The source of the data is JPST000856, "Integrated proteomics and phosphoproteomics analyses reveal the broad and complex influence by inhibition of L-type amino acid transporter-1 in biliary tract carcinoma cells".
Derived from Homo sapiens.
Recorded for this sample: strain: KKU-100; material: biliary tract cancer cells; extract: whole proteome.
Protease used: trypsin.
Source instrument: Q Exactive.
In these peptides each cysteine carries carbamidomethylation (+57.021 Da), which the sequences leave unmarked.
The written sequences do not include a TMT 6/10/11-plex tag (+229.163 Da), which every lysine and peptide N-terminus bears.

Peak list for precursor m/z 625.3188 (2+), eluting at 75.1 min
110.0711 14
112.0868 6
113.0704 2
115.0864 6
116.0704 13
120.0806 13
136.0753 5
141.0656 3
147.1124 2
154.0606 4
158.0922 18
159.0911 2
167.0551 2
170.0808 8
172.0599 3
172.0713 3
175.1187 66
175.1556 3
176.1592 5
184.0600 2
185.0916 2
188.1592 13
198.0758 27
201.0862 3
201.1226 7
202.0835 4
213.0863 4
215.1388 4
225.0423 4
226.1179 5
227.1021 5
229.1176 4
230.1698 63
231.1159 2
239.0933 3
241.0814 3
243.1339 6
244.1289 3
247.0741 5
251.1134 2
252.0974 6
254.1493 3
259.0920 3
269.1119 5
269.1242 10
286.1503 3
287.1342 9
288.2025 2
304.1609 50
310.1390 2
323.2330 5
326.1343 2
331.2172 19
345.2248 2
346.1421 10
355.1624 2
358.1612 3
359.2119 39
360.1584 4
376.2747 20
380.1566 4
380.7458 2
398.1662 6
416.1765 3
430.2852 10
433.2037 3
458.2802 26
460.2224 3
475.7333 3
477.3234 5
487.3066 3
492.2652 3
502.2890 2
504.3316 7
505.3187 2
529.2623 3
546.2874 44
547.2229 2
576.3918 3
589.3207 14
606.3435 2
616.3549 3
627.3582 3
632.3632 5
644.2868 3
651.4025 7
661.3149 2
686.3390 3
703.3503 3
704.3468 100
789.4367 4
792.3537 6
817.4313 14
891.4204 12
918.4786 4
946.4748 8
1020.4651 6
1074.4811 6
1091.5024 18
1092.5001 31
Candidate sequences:
* EVMDLEER - 99%
Modifications: only the fixed ones
Theoretical neutral mass: 1248.6223 Da
Mass error: +0.6 ppm
Bonds covered: 7 of 7
From protein: Mitogen-activated protein kinase 8 (MAPK8, P45983)
Organism: Homo sapiens
Ions assigned: 704.35 (b4), 175.12 (y1), 230.17 (cleaved tag), 304.16 (y2), 546.29 (y4), 359.21 (b1), 458.28 (b2), 331.22 (a1), 158.09 (y1-NH3), 817.43 (b5), 589.32 (b3), 891.42 (y7), 430.29 (a2), 346.14 (internal VMD), 287.13 (y2-NH3), 946.47 (b6), 201.12 (internal DL-CO), 243.13 (internal LE), 112.09 (imm(R-NH3)), 792.35 (y6), 247.07 (internal MD), 229.12 (internal DL), 918.48 (a6), 215.14 (internal LE-CO), 360.16 (internal MDL), 789.44 (a5), 644.29 (y5-NH3), 259.09 (internal EE), 286.15 (y2-H2O), 433.20 (y3), 686.34 (b4-H2O), 416.18 (y3-NH3), 529.26 (y4-NH3), 358.16 (internal DLE), 241.08 (internal EE-H2O), 661.31 (y5), 231.12 (internal VM)